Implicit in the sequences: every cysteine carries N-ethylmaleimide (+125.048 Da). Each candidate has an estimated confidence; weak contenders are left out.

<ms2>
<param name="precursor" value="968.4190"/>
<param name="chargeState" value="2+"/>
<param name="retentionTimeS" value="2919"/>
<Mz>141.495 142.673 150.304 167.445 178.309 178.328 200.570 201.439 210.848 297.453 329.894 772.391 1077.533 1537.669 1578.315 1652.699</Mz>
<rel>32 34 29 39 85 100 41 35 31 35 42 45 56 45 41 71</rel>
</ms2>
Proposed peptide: PWDSEDESFAASSPSPAR
ID confidence: 0.60
Neutral mass: 1934.823 Da
Ions assigned: 772.39 [y8], 1077.53 [y11], 1537.67 [y15], 1652.70 [y16]

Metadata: Species listed for the study: Yarrowia lipolytica and Rhodotorula toruloides. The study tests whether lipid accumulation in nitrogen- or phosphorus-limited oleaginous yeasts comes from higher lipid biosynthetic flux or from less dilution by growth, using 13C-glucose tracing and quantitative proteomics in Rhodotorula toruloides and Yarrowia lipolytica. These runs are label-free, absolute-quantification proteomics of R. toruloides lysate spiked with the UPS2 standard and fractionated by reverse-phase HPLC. Recorded for this sample: strain: IFO0880; material: cells; method: label-free data-dependent acquisition, Orbitrap Fusion Lumos. For digestion, trypsin was used. The peptide ions were fragmented by HCD.